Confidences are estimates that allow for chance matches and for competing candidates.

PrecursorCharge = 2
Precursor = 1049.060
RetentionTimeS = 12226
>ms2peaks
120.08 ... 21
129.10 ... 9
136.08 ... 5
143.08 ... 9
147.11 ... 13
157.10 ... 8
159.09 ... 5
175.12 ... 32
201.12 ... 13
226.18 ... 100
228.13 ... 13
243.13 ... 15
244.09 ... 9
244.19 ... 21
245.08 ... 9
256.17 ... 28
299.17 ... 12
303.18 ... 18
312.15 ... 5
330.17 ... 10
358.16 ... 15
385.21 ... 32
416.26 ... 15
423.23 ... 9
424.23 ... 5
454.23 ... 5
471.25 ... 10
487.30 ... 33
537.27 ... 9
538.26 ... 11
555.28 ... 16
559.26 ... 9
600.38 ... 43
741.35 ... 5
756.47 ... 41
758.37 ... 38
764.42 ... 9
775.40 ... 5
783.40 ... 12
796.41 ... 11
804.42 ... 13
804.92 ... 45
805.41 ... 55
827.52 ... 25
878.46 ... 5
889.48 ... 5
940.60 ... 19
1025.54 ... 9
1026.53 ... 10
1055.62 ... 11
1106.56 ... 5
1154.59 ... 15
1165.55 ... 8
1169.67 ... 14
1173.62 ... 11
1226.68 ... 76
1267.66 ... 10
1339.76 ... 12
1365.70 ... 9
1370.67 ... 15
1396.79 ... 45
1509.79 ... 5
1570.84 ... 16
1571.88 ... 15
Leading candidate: (+43.01)-VIESTQGLGNDLAGVLALQR (0.99)
Molecular formula: C89H153N27O31
Share of listed intensity explained: 52%
Bond coverage: 16 of 19
Source protein: Spectrin beta chain, non-erythrocytic 2 (SPTBN2, O15020)
Species: Homo sapiens
Observed mass: 2096.105 Da
Order not shown by the fragments: S4-Q6, G14-V15
Explained peaks: {"y12": 1226.68, "y14": 1396.79, "y5": 600.38, "y7": 756.47, "b7": 758.37, "y4": 487.30, "b3": 385.21, "y1": 175.12, "b2": 256.17, "y8": 827.52, "y9": 940.60, "y2": 303.18, "b5-H2O": 555.28, "y3": 416.26, "internal-IE": 243.13, "y11": 1169.67, "internal-GLG": 228.13, "internal-QGL": 299.17, "y13": 1339.76, "y10": 1055.62, "internal-IES": 330.17, "b1": 143.08, "internal-GV-CO": 129.10, "internal-GV": 157.10, "b7-NH3": 741.35, "internal-IES-H2O": 312.15, "b4-H2O": 454.23}

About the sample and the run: In terms of species, the sample is from Homo sapiens. Sample conditions: run type: fraction series; strain: HEK293; material: cells; dose: 250 µg peptide; fraction: 01. Proteolysis: trypsin. Fragmentation type: HCD.